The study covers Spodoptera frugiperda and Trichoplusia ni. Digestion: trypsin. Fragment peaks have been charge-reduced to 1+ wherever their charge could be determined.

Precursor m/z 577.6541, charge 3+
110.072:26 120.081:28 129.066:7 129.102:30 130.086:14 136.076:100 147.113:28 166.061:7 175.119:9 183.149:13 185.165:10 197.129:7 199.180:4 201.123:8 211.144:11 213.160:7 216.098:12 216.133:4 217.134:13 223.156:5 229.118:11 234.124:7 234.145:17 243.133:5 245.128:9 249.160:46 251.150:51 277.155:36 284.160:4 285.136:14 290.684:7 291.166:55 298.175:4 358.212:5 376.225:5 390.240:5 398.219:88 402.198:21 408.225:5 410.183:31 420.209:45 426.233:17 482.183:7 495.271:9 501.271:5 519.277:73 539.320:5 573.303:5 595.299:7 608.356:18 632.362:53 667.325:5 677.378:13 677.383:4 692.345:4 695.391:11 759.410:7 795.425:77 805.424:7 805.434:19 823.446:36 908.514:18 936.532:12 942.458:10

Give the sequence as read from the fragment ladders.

A precursor at m/z 577.6541 with charge 3+ means a neutral mass of 1729.940 Da.

y ladder, read from the C-terminal end, beginning with water plus a proton (19.018):
y1 147.113: +128.095 = K
y2 234.145: +87.032 = S
y3 291.166: +57.021 = G
y4 420.209: +129.043 = E
y5 519.277: +99.068 = V
y6 632.362: +113.085 = L/I
y7 795.425: +163.063 = Y
y8 908.514: +113.089 = L/I
Intact peptide (MH+) less the final y ion: 822.43 = a gap that this step does not resolve

b series, reading in from the N-terminus, initial value a proton (1.007):
b2 251.150: +250.143 = perhaps H + L/I (order unknown)
b3 398.219: +147.069 = F
b4 495.271: +97.052 = P
b5 608.356: +113.085 = L/I
b6 695.391: +87.035 = S
b7 823.446: +128.055 = Q
b8 936.532: +113.086 = L/I

Partial sequence: [250.143]FPLSQLYLVEGSK. Each L may be isoleucine.

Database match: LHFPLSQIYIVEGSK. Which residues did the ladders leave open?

250.143 = LH (calculated 250.143)
Whole peptide: calculated 1729.940 Da, measured 1729.940.

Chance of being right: 0.99
Annotation:
136.076: imm(Y)
398.219: b3
795.425: y7
519.277: y5
291.166: y3
632.362: y6
251.150: b2
249.160: internal IY-28
420.209: y4
823.446: b7
277.155: internal IY
129.102: y1-18
147.113: y1
120.081: imm(F)
110.072: imm(H)
402.198: y4-18
805.434: b7-18
608.356: b5
908.514: y8
426.233: internal PLSQ
234.145: y2
130.086: y1-17
285.136: internal HF
677.378: b6-18
183.149: internal PL-28
217.134: internal FP-28
936.532: b8
216.098: internal SQ
695.391: b6
229.118: internal VE
211.144: internal PL
185.165: internal IV-28
245.128: internal FP
495.271: b4
201.123: internal LS
213.160: internal IV
376.225: internal YIV
501.271: y5-18
539.320: internal PLSQI
358.212: internal FPL
223.156: a2
390.240: internal IYI
216.133: y2-18
298.175: internal PLS